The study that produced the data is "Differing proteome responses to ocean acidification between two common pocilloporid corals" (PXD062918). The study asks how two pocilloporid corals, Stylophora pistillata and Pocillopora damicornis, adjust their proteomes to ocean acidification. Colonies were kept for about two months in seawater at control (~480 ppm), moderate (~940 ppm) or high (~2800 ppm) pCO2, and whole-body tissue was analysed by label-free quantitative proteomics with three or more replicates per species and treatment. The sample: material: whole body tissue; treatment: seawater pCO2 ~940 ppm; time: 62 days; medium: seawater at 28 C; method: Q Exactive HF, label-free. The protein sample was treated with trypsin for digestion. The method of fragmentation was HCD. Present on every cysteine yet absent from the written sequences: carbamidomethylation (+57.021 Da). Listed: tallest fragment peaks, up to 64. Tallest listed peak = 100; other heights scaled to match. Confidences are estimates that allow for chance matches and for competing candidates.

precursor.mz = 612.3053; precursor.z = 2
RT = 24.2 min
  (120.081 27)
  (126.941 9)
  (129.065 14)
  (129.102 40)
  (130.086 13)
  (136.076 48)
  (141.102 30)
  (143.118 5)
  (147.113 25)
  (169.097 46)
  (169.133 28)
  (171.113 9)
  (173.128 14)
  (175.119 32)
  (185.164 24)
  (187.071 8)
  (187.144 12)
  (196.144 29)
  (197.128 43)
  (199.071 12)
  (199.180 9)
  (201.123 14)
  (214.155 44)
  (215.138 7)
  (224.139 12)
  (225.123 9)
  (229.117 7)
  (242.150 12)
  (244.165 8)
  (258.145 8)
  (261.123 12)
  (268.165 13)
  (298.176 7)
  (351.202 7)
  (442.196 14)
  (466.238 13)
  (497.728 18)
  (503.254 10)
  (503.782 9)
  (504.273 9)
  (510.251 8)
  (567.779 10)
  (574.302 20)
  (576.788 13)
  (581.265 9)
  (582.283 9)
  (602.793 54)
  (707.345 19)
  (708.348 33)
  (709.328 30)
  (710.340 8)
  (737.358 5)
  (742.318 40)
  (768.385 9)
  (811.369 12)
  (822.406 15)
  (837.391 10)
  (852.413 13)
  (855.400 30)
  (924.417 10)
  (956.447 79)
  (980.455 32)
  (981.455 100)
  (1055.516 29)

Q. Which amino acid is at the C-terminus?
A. The residue is lysine (K).

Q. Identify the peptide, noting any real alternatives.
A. APVTICSSNFK
Posterior probability: 0.90

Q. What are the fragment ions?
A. 956.447 is y8, 169.097 is b2, 129.102 is y1-H2O, 742.318 is y6, 141.102 is a2, 855.400 is y7, 1055.516 is y9, 120.081 is immonium F, 147.113 is y1, 576.788 is y10²⁺, 130.086 is y1-NH3, 268.165 is b3, 837.391 is y7-H2O, 567.779 is y10-H2O²⁺, 582.283 is y5, 351.202 is b4-H2O, 298.176 is PVT internal

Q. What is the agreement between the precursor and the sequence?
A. Calculated m/z 612.3081 implies an error of -4.5 ppm.

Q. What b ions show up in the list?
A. b2 and b3.